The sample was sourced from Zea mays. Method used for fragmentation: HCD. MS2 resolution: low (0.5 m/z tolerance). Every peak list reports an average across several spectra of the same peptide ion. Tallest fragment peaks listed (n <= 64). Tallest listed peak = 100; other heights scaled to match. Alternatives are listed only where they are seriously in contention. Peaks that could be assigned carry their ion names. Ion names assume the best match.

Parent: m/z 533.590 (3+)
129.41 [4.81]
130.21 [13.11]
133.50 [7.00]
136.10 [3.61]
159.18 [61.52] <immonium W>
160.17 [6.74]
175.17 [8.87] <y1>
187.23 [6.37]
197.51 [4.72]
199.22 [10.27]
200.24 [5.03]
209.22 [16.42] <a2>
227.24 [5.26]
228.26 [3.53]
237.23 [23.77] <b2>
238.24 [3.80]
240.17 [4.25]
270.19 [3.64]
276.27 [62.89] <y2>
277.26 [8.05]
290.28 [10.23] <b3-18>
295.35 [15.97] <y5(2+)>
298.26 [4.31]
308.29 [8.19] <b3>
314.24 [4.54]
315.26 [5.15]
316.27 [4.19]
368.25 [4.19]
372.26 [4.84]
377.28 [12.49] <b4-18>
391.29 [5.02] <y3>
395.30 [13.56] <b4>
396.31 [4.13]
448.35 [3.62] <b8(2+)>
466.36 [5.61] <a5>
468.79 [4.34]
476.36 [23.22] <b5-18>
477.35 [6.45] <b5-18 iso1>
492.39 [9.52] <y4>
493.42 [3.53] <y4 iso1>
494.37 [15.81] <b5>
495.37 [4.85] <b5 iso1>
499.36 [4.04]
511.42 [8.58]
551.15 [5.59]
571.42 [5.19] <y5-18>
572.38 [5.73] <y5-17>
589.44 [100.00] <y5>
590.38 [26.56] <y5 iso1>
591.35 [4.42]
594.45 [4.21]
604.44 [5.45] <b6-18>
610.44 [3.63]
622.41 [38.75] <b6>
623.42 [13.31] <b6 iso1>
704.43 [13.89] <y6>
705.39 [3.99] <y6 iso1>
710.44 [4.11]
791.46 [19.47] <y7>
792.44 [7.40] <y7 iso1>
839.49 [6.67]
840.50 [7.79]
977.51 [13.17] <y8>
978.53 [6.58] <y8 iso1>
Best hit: HVASVQWSDPTDTR
How sure: 99%
Modified residues: none
Formula: C68H103N21O24
Calculated monoisotopic mass: 1597.7485 Da
Backbone bonds with an ion: 12 of 13
Stretches of unproven order: H1-V2